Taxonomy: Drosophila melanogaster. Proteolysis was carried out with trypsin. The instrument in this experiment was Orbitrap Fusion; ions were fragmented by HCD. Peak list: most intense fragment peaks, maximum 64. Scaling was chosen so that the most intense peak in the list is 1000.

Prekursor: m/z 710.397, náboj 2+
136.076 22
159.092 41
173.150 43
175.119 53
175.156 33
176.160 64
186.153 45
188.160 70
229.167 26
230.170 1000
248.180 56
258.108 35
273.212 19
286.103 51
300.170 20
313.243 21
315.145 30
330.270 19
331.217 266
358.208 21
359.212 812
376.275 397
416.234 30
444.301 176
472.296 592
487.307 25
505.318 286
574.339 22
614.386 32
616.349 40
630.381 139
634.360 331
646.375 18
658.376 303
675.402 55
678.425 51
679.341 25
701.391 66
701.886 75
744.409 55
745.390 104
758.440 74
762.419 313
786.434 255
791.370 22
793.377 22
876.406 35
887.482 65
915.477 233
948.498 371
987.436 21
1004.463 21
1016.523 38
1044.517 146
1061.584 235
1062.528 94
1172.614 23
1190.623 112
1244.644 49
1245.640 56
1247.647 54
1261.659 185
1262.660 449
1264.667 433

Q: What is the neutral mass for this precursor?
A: Subtract 1.00728 from the m/z and multiply the result by 2: 1418.779 Da.

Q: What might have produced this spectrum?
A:
1. [TMT6plex]-ELWQEEK[TMT6plex]: 99%

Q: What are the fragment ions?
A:
mz,ion
159.092,immonium W
230.170,tag ion
258.108,internal QE
300.170,internal LW
315.145,internal WQ
331.217,a1
359.212,b1
376.275,y1
444.301,a2
472.296,b2
487.307,y2-H2O
505.318,y2
616.349,y3-H2O
630.381,a3
634.360,y3
658.376,b3
701.391,precursor-H2O++
701.886,precursor-NH3++
744.409,y4-H2O
745.390,y4-NH3
758.440,a4
762.419,y4
786.434,b4
887.482,a5
915.477,b5
948.498,y5
1016.523,a6
1044.517,b6
1061.584,y6

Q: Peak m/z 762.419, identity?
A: Assignment for m/z 762.419: y4, i.e. the last 4 residues (QEEK), charge 1+.

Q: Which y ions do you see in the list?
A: y1, y2, y3, y4, y5 and y6.